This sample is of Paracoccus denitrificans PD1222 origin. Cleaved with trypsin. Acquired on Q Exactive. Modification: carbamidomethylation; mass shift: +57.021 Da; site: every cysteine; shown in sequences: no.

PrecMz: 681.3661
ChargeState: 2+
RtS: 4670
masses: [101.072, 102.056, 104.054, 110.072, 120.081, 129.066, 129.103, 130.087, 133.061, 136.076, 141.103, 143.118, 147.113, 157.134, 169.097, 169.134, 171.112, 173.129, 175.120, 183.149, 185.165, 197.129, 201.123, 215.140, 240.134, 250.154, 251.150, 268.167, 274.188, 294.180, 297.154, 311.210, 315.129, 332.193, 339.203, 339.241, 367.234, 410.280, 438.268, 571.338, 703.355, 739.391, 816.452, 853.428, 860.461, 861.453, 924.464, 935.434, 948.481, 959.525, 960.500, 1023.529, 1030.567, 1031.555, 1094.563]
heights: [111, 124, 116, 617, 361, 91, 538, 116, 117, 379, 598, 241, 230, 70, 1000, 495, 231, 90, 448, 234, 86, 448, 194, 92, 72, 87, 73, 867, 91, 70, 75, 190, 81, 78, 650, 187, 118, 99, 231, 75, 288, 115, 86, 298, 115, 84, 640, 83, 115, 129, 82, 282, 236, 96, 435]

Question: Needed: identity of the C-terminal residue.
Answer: Lysine (K).

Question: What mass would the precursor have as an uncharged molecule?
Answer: 1360.718 Da, i.e. (m/z − 1.00728) × 2.

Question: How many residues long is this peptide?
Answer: The peptide is 13 residues long.

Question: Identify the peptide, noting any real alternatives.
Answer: APVAVANFLM(ox)NAK
Est. probability: 0.99
Lower-ranked matches: none close

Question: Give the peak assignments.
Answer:
imm M: 104.054
imm F: 120.081
y1-H2O: 129.103
y1-NH3: 130.087
a2: 141.103
internal-VA-CO: 143.118
y1: 147.113
b2: 169.097
internal-PV-CO: 169.134
internal-VA: 171.112
internal-PV: 197.129
y2-NH3: 201.123
b3-H2O: 250.154
b3: 268.167
a4: 311.210
y3: 332.193
b4: 339.203
internal-PVAV: 367.234
a5: 410.280
b5: 438.268
y6: 739.391
y7: 853.428
y8-CH4SO: 860.461
y8: 924.464
y9: 1023.529
y10-CH4SO: 1030.567
y10: 1094.563

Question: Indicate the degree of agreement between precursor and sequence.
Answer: Theoretical m/z 681.3659; mass error +0.2 ppm.

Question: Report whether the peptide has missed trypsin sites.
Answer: No missed sites.